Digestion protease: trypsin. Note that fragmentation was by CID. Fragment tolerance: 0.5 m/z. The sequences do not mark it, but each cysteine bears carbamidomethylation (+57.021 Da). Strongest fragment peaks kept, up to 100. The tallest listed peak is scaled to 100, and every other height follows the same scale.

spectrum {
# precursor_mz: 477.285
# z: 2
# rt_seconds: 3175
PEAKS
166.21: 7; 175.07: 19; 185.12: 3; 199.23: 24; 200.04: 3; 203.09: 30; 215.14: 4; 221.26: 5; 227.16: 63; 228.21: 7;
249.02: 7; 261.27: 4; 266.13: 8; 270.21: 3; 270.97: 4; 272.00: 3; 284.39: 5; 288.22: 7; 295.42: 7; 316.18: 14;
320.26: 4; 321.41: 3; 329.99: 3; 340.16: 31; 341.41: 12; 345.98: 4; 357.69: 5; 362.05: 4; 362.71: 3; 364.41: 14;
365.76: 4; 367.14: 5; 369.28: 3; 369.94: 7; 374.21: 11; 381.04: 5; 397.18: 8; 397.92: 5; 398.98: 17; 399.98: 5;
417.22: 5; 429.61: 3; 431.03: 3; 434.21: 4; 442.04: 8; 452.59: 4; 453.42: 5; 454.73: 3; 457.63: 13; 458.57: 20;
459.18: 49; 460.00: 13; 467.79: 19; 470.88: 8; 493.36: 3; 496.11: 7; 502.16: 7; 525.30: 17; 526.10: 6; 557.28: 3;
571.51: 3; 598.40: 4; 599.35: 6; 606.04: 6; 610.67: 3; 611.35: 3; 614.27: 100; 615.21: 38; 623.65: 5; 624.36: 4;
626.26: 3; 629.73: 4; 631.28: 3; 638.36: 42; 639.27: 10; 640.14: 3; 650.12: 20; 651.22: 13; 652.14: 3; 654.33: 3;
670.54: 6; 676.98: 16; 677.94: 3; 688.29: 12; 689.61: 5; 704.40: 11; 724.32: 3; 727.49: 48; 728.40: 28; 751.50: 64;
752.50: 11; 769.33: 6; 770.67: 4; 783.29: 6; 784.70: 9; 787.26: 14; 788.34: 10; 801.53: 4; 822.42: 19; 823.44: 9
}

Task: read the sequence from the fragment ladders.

Precursor neutral mass is 952.555 Da (m/z 477.285, charge state 2+).

y series, read from the C-terminus, beginning at water plus a proton (19.018):
y(n) 397.18: +378.16 = an unassigned stretch
y(n) 525.30: +128.12 = K/Q
y(n) 638.36: +113.06 = L/I
y(n) 751.50: +113.14 = L/I
y(n) 822.42: +70.92 = A
What remains between the final y ion and the whole peptide (MH+)? 131.14 = M

Take a proton (1.007) as the start and read the b series from the N-terminus:
b2 203.09: +202.08 = possibly A + M, or D + S, or T + T (order not shown)
b3 316.18: +113.09 = L/I
b5 557.28: +241.10 = possibly K/Q + L/I (order not shown)
What is left from the last b ion to MH+ less water: 378.27 = an unassigned stretch

Combined: MALL(K/Q)<378.16>. These steps give only the mass of each gap. Mass does not tell L from I, so L stands for either.

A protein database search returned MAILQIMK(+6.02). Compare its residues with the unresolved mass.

378.16 Da is IMK(+6.02), whose residues add up to 378.240.
Whole peptide: calculated 952.555 Da, measured 952.555.

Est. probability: 99%
Peak annotations:
y3 +IMK(+6.02) 397.18
y4 +Q 525.30
y5 +L 638.36
y6 +I 751.50
y7 +A 822.42
b2 +MA 203.09
b3 +I 316.18
b5 +LQ 557.28
y2-H2O 266.13
b2-H2O 185.12
a2 175.07
a3 288.22
y4 M+1 526.10
y5 M+1 639.27
y6 M+1 752.50
y7 M+1 823.44